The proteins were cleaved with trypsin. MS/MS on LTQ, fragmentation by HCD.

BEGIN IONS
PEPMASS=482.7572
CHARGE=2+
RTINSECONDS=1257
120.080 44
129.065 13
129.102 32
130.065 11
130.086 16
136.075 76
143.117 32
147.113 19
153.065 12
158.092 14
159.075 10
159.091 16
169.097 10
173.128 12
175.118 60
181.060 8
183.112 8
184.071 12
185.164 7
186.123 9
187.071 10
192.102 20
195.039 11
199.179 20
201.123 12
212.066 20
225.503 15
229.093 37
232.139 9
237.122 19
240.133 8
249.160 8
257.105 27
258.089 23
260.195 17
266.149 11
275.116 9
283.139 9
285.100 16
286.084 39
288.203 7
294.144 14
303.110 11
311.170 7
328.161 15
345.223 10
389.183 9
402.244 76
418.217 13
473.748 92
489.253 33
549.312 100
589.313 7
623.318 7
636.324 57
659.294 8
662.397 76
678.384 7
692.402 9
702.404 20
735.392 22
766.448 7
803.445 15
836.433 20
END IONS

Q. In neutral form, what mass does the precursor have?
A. By the relation M = (m/z − 1.00728) × 2, M is 963.500 Da.

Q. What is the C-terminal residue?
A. Arginine, written R.

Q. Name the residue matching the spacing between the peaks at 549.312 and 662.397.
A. The residue mass of leucine or isoleucine (L/I) is 113.084, which matches the gap of 113.085.

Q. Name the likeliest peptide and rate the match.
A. QC[Propionamide]LFGGLR
Certainty: 90%
Alternative assignments: none close

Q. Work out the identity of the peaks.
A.
m/z 549.312: y5+
m/z 473.748: precursor-H2O++
m/z 662.397: y6+
m/z 402.244: y4+
m/z 175.118: y1+
m/z 120.080: imm(F)
m/z 286.084: b2-NH3+
m/z 836.433: y7+
m/z 285.100: b2-H2O+
m/z 158.092: y1-NH3+
m/z 303.110: b2+
m/z 345.223: y3+
m/z 275.116: a2+
m/z 659.294: b6-H2O+
m/z 288.203: y2+

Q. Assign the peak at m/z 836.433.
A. At m/z 836.433: y7+, corresponding to the last 7 residues (CLFGGLR), charge 1+.

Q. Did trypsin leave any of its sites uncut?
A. No.

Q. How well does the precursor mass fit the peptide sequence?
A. The m/z calculates to 482.7553, so the error is +4.0 ppm.

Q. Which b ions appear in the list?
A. b2.